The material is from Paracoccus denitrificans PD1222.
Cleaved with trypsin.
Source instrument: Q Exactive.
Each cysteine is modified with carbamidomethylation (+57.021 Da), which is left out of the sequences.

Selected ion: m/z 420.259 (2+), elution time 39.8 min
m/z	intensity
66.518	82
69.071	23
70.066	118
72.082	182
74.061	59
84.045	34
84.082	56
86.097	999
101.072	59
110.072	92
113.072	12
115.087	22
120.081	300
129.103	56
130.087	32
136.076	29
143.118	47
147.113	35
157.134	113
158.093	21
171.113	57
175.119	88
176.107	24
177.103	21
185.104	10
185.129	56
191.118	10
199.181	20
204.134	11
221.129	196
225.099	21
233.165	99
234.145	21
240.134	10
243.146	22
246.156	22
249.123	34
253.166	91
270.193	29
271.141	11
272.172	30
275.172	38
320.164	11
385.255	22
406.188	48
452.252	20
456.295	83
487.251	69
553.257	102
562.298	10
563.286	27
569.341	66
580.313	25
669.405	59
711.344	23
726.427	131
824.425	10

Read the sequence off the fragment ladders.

The precursor ion at m/z 420.259 carries charge 2+, so its neutral mass is 838.503 Da.

From the C-terminus, the y series, with water plus one proton (19.018) as its origin:
y1 175.119: +156.101 = R
y2 272.172: +97.053 = P
y3 385.255: +113.083 = L/I
y4 456.295: +71.040 = A
y? 669.405: +213.110 = possibly G + R, or N + V (order not shown)
y? 726.427: +57.022 = G
Difference between MH+ and the last y ion: 113.08 = L/I

Sequence with mass gaps: LG[213.110]ALPR. Read L as L or I.

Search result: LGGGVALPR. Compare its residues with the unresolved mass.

GGV accounts for the 213.110 gap (calc. 213.111).
Its calculated mass is 838.502 Da, and the precursor gives 838.503.

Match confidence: 0.99
Peak assignments: 70.07 is Imm-P | 72.08 is Imm-V | 86.10 is Imm-L/I | 143.12 is a2 | 157.13 is AL-CO internal | 158.09 is y1-NH3 | 171.11 is b2 | 175.12 is y1 | 185.13 is AL internal | 271.14 is GGGV internal | 272.17 is y2 | 385.26 is y3 | 456.30 is y4 | 669.41 is y7 | 726.43 is y8
Likely interfering peptide: TFAIISHPDAGK, 3+, precursor 419.56. Ions: 147.11 is y1 | 204.13 is y2 | 249.12 is b2 | 275.17 is y3 | 320.16 is b3 | 487.25 is y5 | 711.34 is y7 | 824.43 is y8